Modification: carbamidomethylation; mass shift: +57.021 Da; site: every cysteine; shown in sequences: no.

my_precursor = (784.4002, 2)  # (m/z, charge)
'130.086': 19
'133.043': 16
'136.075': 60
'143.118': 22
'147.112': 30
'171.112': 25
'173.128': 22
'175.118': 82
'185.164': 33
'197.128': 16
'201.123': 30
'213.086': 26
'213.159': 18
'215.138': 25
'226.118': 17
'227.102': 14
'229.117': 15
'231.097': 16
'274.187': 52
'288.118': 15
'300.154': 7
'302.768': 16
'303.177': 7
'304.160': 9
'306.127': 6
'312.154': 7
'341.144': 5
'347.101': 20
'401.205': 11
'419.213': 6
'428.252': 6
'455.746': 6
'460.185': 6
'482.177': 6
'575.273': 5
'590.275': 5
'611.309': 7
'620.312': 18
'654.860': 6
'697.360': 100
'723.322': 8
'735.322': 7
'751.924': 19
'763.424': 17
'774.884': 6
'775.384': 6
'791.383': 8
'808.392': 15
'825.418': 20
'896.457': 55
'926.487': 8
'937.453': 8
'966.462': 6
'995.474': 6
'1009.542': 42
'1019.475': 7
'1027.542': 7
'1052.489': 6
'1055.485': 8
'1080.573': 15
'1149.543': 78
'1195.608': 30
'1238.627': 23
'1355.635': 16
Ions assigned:
175.118  y1
274.187  y2
697.360  y7
825.418  y8
896.457  y9
1009.542  y10
1080.573  y11
1195.608  y12
1355.635  y13
213.159  b2
808.392  y8-NH3
185.164  a2
775.384  parent-H2O(2+)
300.154  int(DAL)
312.154  int(PDV)
347.101  int(CDA)
460.185  int(CDAL)
133.043  immonium C(cam)
Assignment: LVCDALAQPGGPDVR (99%)
PTMs: only the fixed ones
Chemical formula: C66H110N20O22S
Bonds covered: 9 of 14
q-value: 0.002
Stretches of unproven order: L1-V2, P9-D13

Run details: The enzyme used for digestion was trypsin. Measured on Q Exactive.